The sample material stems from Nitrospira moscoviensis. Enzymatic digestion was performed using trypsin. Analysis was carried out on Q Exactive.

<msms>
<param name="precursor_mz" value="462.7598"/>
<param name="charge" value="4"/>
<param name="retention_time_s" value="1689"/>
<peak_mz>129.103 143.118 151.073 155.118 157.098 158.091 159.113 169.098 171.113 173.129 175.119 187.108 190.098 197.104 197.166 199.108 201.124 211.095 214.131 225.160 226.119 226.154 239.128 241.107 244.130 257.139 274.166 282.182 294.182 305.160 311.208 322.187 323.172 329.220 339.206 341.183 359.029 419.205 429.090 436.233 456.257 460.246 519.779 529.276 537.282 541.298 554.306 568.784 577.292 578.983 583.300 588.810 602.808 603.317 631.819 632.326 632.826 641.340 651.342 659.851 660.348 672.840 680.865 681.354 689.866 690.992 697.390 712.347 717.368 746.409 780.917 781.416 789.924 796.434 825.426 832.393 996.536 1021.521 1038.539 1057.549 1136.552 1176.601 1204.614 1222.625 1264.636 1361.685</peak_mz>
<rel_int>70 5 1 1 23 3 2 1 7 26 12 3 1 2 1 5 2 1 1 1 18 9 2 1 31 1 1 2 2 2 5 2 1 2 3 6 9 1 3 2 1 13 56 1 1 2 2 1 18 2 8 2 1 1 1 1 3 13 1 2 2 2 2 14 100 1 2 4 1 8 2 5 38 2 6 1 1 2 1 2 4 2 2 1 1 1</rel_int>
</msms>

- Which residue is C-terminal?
  The residue is arginine (R).

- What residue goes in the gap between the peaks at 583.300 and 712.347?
  That is a gap of 129.047, so it matches glutamate (E) (residue mass 129.043).

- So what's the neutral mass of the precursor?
  The calculation (m/z − 1.00728) × 4 returns 1847.010 Da.

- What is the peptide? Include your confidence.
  {"LGVSLPKDGRLEFNFR": "near certain, 99%"}

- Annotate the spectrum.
  129.103 [internal-GV-CO]; 143.118 [a2]; 157.098 [internal-GV]; 158.091 [y1-NH3]; 159.113 [internal-VS-CO]; 169.098 [internal-VS-H2O]; 171.113 [b2]; 173.129 [internal-SL-CO]; 175.119 [y1]; 187.108 [internal-VS]; 201.124 [internal-SL]; 214.131 [internal-GR]; 226.154 [internal-PK]; 244.130 [internal-KD]; 305.160 [y2-NH3]; 322.187 [y2]; 339.206 [b4-H2O]; 341.183 [internal-PKD]; 419.205 [y3-NH3]; 436.233 [y3]; 456.257 [internal-GRLE]; 460.246 [y11^3]; 519.779 [y8^2]; 554.306 [internal-PKDGR]; 568.784 [y9-NH3^2]; 577.292 [y9^2]; 578.983 [y15^3]; 583.300 [y4]; 632.826 [y10-NH3^2]; 641.340 [y10^2]; 680.865 [y11-H2O^2]; 681.354 [y11-NH3^2]; 689.866 [y11^2]; 712.347 [y5]; 746.409 [y12^2]; 780.917 [y13-H2O^2]; 781.416 [y13-NH3^2]; 789.924 [y13^2]; 825.426 [y6]; 1021.521 [y8-NH3]; 1136.552 [y9-NH3]; 1264.636 [y10-NH3]

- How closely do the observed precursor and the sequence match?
  m/z calculated: 462.7586. Resulting error: +2.6 ppm.

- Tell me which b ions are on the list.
  b2.

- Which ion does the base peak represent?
  The ion y11^2 gives the peak at m/z 689.866; it corresponds to the last 11 residues (PKDGRLEFNFR), charge 2+.

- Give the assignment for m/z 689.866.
  The m/z 689.866 peak is y11^2, meaning the last 11 residues (PKDGRLEFNFR), charge 2+.